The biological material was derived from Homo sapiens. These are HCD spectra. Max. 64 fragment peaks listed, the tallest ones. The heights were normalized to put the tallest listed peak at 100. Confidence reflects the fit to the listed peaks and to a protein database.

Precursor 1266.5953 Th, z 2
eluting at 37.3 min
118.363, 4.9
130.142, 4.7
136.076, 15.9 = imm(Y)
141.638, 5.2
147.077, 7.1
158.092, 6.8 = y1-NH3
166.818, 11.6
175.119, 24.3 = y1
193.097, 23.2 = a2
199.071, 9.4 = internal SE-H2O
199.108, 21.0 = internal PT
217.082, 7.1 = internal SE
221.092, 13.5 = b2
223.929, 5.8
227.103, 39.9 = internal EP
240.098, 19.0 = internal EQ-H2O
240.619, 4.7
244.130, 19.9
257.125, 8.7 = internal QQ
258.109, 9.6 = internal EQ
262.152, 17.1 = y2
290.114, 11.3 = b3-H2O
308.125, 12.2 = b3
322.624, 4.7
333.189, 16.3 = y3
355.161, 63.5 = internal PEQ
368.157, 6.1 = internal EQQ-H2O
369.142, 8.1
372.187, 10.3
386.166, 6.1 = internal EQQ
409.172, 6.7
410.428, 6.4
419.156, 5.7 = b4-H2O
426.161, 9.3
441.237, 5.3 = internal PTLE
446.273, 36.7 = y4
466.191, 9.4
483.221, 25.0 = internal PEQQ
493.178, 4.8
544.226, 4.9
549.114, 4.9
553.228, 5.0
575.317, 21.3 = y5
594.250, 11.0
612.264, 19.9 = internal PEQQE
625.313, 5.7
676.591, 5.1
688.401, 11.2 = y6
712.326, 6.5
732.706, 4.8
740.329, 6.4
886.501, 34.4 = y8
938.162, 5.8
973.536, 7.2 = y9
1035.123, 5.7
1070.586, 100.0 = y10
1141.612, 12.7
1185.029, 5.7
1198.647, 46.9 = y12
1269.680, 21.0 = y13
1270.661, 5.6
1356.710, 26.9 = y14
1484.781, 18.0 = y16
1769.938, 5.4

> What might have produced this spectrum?
GYSEPEQQEGASAGAPSPTLELASR
Match confidence: very strong